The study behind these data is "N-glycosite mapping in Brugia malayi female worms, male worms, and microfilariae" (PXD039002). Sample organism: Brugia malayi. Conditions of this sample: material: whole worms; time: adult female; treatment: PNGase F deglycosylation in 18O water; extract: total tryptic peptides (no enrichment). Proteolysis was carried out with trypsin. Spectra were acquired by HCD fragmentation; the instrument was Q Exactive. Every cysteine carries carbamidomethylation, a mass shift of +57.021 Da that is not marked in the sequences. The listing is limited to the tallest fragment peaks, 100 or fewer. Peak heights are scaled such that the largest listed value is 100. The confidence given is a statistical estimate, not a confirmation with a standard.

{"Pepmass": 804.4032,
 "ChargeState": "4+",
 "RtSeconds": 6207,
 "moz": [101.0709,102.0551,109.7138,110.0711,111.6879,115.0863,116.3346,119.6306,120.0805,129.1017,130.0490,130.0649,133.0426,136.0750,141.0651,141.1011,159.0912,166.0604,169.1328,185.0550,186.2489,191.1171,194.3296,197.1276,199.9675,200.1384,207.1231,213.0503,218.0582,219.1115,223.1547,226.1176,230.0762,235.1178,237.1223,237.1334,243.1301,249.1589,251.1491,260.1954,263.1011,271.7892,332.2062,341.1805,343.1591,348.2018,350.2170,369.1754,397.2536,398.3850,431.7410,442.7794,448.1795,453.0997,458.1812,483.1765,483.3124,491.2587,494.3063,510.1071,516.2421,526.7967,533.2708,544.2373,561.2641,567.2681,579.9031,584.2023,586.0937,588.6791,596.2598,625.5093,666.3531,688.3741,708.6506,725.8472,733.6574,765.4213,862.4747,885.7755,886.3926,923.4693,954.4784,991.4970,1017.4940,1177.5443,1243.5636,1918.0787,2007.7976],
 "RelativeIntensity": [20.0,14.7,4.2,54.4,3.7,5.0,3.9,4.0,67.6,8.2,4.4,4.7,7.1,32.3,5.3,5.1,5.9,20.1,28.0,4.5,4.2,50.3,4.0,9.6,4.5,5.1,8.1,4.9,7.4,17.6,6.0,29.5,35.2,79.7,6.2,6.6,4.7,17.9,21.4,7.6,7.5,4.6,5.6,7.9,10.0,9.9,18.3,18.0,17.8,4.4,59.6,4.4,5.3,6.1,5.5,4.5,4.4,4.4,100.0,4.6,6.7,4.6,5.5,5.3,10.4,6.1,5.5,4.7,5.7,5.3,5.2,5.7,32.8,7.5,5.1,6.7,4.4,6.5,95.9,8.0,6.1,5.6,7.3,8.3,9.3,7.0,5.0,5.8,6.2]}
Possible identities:
1. AFDNIDNLQEGEIVHLVGCVEPVGDPHLK - 0.90
Modified residues: only the fixed ones | Formula: C141H220N38O46S | Monoisotopic mass: 3213.5765 Da | Error: +2.2 ppm | Share of listed intensity explained: 70% | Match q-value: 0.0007 | Residues whose order the peaks leave open: A1-F2, D3-N4, D6-V17, G18-E21, G24-D25, L28-K29
Peak identities: 101.0709 = immonium Q | 102.0551 = immonium E | 110.0711 = immonium H | 120.0805 = immonium F | 129.1017 = y1-18 | 133.0426 = immonium C(cam) | 169.1328 = internal PV-28 | 191.1171 = a2 | 197.1276 = internal PV | 207.1231 = internal PH-28 | 218.0582 = internal GC | 219.1115 = b2 | 223.1547 = internal HL-28 | 230.0762 = internal DN | 235.1178 = internal PH | 237.1334 = internal VH | 251.1491 = internal HL | 260.1954 = y2 | 263.1011 = internal FD | 343.1591 = internal DNI | 348.2018 = internal PHL | 350.2170 = internal IVH | 369.1754 = internal PVGD | 397.2536 = y3 | 431.7410 = y8^2 | 448.1795 = b4 | 494.3063 = y4 | 533.2708 = a5 | 544.2373 = b5-17 | 561.2641 = b5 | 666.3531 = y6 | 765.4213 = y7 | 862.4747 = y8 | 886.3926 = b8-17 | 954.4784 = b17^2